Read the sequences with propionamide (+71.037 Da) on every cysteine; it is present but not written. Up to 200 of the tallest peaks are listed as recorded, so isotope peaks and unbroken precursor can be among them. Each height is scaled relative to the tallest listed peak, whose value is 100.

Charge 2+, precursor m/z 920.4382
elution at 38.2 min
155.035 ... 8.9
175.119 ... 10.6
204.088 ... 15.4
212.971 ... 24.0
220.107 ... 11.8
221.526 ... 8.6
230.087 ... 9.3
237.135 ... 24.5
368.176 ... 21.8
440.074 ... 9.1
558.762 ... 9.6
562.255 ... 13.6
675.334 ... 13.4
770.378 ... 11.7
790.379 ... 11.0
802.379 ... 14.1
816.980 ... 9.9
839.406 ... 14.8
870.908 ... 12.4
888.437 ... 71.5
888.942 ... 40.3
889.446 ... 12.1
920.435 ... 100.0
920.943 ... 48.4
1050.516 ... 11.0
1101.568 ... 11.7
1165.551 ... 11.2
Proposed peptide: VHMGHLDVSLEQEM[+15.9949]AK (confidence 0.90)
Formula: C77H126N22O26S2
Calculated monoisotopic mass: 1838.8655 Da
Intensity explained: 46%
Cleavages seen: 6 of 15
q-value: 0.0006
Stretches of unproven order: G4-H5, V8-K16
Fragment matches: 1050.516 -> y9, 1165.551 -> y10, 802.379 -> y14 2+, 870.908 -> y15 2+, 237.135 -> b2, 368.176 -> b3, 562.255 -> b5, 675.334 -> b6, 770.378 -> y14-CH4SO 2+, 888.437 -> precursor-CH4SO 2+, 888.942 -> precursor-CH4SO 2+ M+1, 889.446 -> precursor-CH4SO 2+ M+2

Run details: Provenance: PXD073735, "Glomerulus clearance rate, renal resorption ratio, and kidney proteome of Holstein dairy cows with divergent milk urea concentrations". Sample organism: Bos taurus. Recorded for this sample: strain: German Holstein; material: kidney cortex and medulla; medium: total mixed ration, 15% crude protein. The peptides result from digestion with trypsin. Spectrometer: Q Exactive HF.